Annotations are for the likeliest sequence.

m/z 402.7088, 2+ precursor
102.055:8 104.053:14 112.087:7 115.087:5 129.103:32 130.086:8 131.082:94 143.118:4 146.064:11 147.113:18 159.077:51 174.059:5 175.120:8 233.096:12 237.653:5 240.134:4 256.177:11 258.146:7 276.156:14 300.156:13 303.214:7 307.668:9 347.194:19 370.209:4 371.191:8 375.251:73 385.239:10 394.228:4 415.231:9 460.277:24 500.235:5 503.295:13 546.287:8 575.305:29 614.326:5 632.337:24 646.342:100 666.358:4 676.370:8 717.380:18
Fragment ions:
- y1 +K, 147.113
- y2 +E, 276.156
- y3 +A, 347.194
- y4 +L, 460.277
- y5 +D, 575.305
- y6 +A, 646.342
- y7 +A, 717.380
- b2 +SA, 159.077
- y1-H2O, 129.103
- y1-NH3, 130.086
- y2-H2O, 258.146
- a2, 131.082
- int(ADL), 300.156
- int(AADL), 371.191
- E immonium, 102.055
Best match: SAADLAEK
Probability: 99%
Other candidates: none close
Mods: none
Monoisotopic mass: 803.4025 Da
Precursor mass error: +0.7 ppm
Matched intensity: 62%
Bonds covered: 7 of 7
Protein match: Rubrerythrin (MMP1136, Q6LY55)
Location: 99-106
Taxon: Methanococcus maripaludis
Observed mass: 803.403 Da

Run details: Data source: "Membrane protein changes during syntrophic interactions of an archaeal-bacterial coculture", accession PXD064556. Species in the dataset: Nitratidesulfovibrio vulgaris str. Hildenborough and Methanococcus maripaludis S2. The sample: treatment: monoculture; material: whole cells; medium: CCMA medium, anaerobic, 37 °C; time: stationary phase. enzyme=trypsin. Tandem mass spectra were obtained on Orbitrap Exploris 480 by means of HCD fragmentation.